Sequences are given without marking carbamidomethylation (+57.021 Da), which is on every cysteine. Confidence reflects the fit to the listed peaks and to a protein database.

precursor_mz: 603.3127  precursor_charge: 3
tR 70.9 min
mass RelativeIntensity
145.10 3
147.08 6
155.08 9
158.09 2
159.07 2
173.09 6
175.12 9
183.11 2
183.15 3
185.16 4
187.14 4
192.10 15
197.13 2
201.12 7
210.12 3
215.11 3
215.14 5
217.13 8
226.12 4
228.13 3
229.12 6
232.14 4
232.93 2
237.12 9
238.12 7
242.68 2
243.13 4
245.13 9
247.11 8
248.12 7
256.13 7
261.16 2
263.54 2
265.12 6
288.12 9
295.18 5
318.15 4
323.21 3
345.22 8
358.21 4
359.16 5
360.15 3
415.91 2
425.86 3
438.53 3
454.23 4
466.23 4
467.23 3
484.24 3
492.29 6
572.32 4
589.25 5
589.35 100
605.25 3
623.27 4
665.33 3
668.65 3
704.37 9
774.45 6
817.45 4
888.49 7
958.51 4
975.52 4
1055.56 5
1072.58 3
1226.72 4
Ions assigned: 175.12 is y1; 232.14 is y2; 345.22 is y3; 492.29 is y4; 589.35 is y5; 295.18 is y5^2+; 704.37 is y6; 817.45 is y7; 975.52 is y9; 1072.58 is y10; 265.12 is b2; 623.27 is b6; 158.09 is y1-NH3; 215.11 is y2-NH3; 572.32 is y5-NH3; 247.11 is b2-H2O; 318.15 is b3-H2O; 605.25 is b6-H2O; 237.12 is a2; 145.10 is int. TA-CO; 155.08 is int. PG; 159.07 is int. GT; 173.09 is int. TA; 187.14 is int. TI-CO; 197.13 is int. TI-H2O; 201.12 is int. DL-CO; 215.14 is int. TI; 217.13 is int. PF-CO; 229.12 is int. DL; 238.12 is int. PGT-H2O; 245.13 is int. PF; 256.13 is int. PGT; 261.16 is int. FI; 288.12 is int. TAD; 358.21 is int. PFI; 359.16 is int. ATAD; 360.15 is int. DPF; 484.24 is int. PGTID
Leading candidate: YTATADLPGTIDPFIGR
Conf.: confident
Elemental formula: C82H126N20O26; Calculated mass: 1806.9152 Da; Precursor mass error: +0.6 ppm; Matched intensity: 72%; Bond coverage: 11 of 16; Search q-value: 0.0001; From protein: Heat shock protein hsp88 (MMYC01_200975, A0A175WGF5); Order not fixed by the main ion series: Y1-T2, A3-D6, G9-T10

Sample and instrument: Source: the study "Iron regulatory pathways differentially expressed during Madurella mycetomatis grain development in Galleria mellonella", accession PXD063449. This sample is of Madurella mycetomatis origin. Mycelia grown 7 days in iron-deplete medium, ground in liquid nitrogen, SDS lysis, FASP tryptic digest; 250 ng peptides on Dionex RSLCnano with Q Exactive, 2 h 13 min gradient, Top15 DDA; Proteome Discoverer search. Recorded for this sample: strain: MM55; material: mycelia; treatment: iron limitation; time: 7 days; medium: iron-deplete yeast nitrogen base with glucose and glutamine, pH 6.5; extract: SDS lysate, FASP tryptic digest. Proteins were subjected to digestion with trypsin. Mass spectrometer Q Exactive, fragmentation HCD.